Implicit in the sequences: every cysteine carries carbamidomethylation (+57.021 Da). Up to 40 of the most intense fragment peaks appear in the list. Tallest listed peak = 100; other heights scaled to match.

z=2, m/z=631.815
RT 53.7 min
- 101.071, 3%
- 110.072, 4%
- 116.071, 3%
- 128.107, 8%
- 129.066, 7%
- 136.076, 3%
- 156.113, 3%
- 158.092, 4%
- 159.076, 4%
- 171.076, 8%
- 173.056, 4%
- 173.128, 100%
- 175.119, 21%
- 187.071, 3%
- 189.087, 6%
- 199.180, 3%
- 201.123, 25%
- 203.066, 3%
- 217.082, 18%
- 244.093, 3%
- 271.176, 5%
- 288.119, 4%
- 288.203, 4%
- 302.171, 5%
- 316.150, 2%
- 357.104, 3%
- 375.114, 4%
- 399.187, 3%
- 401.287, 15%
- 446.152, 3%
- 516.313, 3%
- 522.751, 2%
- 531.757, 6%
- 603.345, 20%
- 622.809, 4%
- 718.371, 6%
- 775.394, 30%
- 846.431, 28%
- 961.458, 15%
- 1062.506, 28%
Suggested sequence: SITDAGDSDIIR (0.99)
Mods: none
Formula: C51H87N15O22
Calculated monoisotopic mass: 1261.6150 Da
Bonds covered: 10 of 11
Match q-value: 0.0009
Observed mass: 1261.615 Da
Termini: one end was not made by the enzyme
Interpreted peaks: [(101.071, "internal AG-CO"), (129.066, "internal AG"), (158.092, "y1-NH3+"), (159.076, "internal DA-CO"), (173.056, "internal GD"), (173.128, "a2+"), (175.119, "y1+"), (187.071, "internal DA"), (189.087, "internal TD-CO"), (201.123, "b2+"), (203.066, "internal DS"), (217.082, "internal TD"), (244.093, "internal DAG"), (271.176, "y2-NH3+"), (288.119, "internal TDA"), (288.203, "y2+"), (302.171, "b3+"), (316.150, "internal SDI"), (375.114, "internal GDSD"), (399.187, "b4-H2O+"), (401.287, "y3+"), (516.313, "y4+"), (522.751, "y10-H2O++"), (531.757, "y10++"), (603.345, "y5+"), (622.809, "p-H2O++"), (718.371, "y6+"), (775.394, "y7+"), (846.431, "y8+"), (961.458, "y9+"), (1062.506, "y10+")]

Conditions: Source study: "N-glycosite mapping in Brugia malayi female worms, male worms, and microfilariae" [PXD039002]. Taxon: Brugia malayi. The sample: material: microfilariae; time: microfilariae; treatment: PNGase F deglycosylation in 18O water; extract: total tryptic peptides (no enrichment). Proteins were proteolysed with trypsin. Recorded with HCD fragmentation (instrument: Q Exactive).